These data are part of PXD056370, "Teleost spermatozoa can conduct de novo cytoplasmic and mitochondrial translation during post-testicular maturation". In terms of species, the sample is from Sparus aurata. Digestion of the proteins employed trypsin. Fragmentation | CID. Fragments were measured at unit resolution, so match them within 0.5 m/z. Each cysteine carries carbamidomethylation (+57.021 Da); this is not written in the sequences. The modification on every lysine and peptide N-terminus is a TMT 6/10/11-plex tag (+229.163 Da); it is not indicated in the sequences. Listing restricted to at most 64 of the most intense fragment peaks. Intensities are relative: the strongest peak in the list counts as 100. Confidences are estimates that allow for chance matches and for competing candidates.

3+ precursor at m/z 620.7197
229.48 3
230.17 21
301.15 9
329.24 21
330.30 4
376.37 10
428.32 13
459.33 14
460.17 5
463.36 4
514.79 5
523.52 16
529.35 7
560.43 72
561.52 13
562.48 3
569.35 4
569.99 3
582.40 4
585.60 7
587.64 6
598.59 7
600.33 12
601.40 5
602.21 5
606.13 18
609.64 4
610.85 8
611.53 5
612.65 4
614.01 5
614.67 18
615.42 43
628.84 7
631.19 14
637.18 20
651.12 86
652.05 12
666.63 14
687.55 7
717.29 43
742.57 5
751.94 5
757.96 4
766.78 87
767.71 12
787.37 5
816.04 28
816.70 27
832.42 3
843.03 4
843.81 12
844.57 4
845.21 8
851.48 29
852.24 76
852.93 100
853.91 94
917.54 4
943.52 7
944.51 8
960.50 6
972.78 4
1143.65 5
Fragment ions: 376.37: y1, 463.36: y2, 560.43: y3, 917.54: y4, 459.33: y4++, 523.52: y5++, 587.64: y6++, 631.19: y7++, 666.63: y8++, 717.29: y9++, 766.78: y10++, 329.24: b1, 428.32: b2, 529.35: b3, 600.33: b4, 687.55: b5, 943.52: b7, 651.12: b8++, 582.40: b4-H2O, 301.15: a1 or b4++, 561.52: y3 13C, 601.40: b4 13C
Best hit: VVTASQQKPSK (secure)
Calculated monoisotopic mass: 1859.1449 Da
Bond coverage: 10 of 10
Protein match: Centrosomal protein POC5 (poc5, A0A671TQI7)
Residues: 492-502
Species: Sparus aurata
Neutral mass: 1859.137 Da
Residues whose order the peaks leave open: none